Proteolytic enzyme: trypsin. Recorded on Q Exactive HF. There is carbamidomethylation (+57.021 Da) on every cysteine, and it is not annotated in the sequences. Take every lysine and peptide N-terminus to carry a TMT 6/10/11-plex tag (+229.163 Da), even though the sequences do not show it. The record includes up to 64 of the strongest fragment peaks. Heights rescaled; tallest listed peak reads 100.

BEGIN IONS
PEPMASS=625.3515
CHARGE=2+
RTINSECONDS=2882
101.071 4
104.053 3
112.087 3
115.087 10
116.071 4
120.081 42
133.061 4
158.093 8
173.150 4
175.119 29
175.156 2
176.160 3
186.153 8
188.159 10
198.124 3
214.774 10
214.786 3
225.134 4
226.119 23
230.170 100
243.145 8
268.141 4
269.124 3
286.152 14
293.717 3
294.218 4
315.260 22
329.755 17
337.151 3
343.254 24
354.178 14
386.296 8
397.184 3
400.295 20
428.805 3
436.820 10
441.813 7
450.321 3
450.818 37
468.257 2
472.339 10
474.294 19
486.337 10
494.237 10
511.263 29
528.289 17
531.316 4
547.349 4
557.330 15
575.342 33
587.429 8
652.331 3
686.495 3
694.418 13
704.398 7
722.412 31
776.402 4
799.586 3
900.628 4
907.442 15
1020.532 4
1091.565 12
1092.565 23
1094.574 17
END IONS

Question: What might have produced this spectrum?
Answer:
- IMTFPQQR (99%)

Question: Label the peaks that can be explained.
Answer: {"101.071": "immonium Q", "104.053": "immonium M", "112.087": "immonium R-17", "120.081": "immonium F", "158.093": "y1-17", "175.119": "y1", "198.124": "internal PQ-28", "226.119": "internal PQ", "230.170": "intact tag", "286.152": "y2-17", "315.260": "a1", "343.254": "b1", "354.178": "internal PQQ", "474.294": "b2", "511.263": "y4-17", "528.289": "y4", "547.349": "a3", "557.330": "b3-18", "575.342": "b3", "694.418": "a4", "704.398": "b4-18", "722.412": "b4", "776.402": "y6", "907.442": "y7"}

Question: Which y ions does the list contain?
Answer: y1, y4, y6 and y7.

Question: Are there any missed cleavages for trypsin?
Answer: No site was missed.

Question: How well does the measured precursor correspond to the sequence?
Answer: Computed m/z 625.3499, giving +2.6 ppm error.

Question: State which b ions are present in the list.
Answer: b1, b2, b3 and b4.